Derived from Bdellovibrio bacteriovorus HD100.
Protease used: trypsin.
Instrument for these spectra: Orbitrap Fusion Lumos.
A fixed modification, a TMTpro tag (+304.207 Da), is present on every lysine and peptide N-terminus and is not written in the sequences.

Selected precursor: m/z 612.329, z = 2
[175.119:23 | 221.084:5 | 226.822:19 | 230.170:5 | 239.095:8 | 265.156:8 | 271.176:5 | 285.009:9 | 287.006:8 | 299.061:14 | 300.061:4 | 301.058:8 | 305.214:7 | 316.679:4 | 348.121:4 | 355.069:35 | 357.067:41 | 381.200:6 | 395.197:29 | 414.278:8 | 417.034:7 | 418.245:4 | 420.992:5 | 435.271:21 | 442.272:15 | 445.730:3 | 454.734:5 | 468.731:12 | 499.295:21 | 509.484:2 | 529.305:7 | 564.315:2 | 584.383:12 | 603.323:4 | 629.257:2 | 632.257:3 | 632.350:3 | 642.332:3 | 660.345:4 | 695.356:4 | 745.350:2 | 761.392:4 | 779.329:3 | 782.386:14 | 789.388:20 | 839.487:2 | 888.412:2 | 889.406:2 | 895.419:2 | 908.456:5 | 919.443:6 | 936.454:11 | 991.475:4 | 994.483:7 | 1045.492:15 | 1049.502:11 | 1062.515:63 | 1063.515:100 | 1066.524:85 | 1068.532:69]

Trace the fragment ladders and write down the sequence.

For the precursor at m/z 612.329 in charge state 2+, the neutral mass is 1222.643 Da.

Reading from the C-terminal end, the y series starts at water plus a proton (19.018):
y1 175.119: +156.101 = R
y3 435.271: +260.152 = a gap consistent with F + L/I
y4 564.315: +129.044 = E
y5 695.356: +131.041 = M
y6 782.386: +87.030 = S
Taking the last y ion from MH+ leaves 441.26 = H with the terminal +304.21

b series from the N-terminal end, starting value H+ (1.007):
b1 442.272: +441.265 = H with the terminal +304.21
b2 529.305: +87.033 = S
b3 660.345: +131.040 = M
b4 789.388: +129.043 = E
b5 936.454: +147.066 = F
Last b ion to whole peptide (MH+, less water): 269.19 = a gap consistent with L/I + R

Across the two ladders, b 936.454 to the complement of y 175.119: 113.08 = L/I

The assignment is HSMEFLR, and calculation gives its mass as 1222.645 Da. These steps cannot tell L from I.

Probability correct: 0.99
Matched peaks:
* 175.119 = y1
* 271.176 = y2-NH3
* 305.214 = cleaved tag
* 348.121 = internal-SME
* 395.197 = b4^2
* 414.278 = a1
* 418.245 = y3-NH3
* 435.271 = y3
* 442.272 = b1
* 468.731 = b5^2
* 529.305 = b2
* 564.315 = y4
* 603.323 = precursor-H2O^2
* 632.350 = a3
* 642.332 = b3-H2O
* 660.345 = b3
* 695.356 = y5
* 761.392 = a4
* 782.386 = y6
* 789.388 = b4
* 908.456 = a5
* 936.454 = b5